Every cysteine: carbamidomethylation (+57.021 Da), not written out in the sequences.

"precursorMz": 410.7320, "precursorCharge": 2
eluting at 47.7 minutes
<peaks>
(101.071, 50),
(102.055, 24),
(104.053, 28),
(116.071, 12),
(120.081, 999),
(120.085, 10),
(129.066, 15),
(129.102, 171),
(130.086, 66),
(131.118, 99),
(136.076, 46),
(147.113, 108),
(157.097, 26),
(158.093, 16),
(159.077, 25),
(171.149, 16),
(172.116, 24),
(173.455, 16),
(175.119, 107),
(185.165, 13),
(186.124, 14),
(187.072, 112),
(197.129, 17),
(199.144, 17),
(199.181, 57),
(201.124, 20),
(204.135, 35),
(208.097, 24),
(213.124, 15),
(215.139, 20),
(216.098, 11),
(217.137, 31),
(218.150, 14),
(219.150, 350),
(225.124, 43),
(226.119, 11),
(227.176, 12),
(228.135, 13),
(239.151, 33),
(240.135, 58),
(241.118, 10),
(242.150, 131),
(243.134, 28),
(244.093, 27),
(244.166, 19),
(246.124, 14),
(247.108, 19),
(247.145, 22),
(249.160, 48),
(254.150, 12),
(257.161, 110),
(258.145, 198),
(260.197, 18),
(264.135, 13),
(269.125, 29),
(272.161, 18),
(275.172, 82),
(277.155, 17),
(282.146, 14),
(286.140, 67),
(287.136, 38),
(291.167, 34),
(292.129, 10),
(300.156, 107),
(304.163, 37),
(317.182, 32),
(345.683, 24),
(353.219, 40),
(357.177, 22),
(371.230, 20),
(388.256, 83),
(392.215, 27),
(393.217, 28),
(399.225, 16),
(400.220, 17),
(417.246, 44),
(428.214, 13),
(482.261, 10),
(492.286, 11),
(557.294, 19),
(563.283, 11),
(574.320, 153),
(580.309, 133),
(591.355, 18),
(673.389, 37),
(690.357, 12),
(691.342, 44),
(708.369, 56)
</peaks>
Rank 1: FVGELQK
Reliability: near certain, 99%
Modifications: none
Elemental formula: C38H61N9O11
Calculated mass: 819.4491 Da
Error: +0.5 ppm
Matched intensity: 66%
Cleavages seen: 6 of 6
Observed mass: 819.449 Da
Order not shown by the fragments: none
Peak labels: {"Imm-Q": 101.071, "Imm-E": 102.055, "Imm-F": 120.081, "y1-H2O": 129.102, "y1-NH3": 130.086, "y1": 147.113, "int VG": 157.097, "int GE-CO": 159.077, "int GE": 187.072, "int EL-CO": 215.139, "a2": 219.150, "int EL-H2O": 225.124, "int LQ": 242.150, "int EL": 243.134, "b2": 247.145, "y2-H2O": 257.161, "y2-NH3": 258.145, "y2": 275.172, "int GEL-H2O": 282.146, "int VGE": 286.140, "int GEL": 300.156, "b3": 304.163, "y3-NH3": 371.230, "y3": 388.256, "int VGEL": 399.225, "int GELQ": 428.214, "y5-NH3": 557.294, "y5": 574.320, "y6": 673.389}

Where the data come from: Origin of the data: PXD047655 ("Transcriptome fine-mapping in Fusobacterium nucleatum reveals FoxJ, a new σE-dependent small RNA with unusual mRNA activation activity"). Taxon: Fusobacterium nucleatum subsp. nucleatum ATCC 23726. The sample: strain: ATCC 23726; material: cells; genome: NZ_CP028109.1. Protease for the digest: trypsin. MS instrument: Orbitrap Fusion | fragmentation: HCD.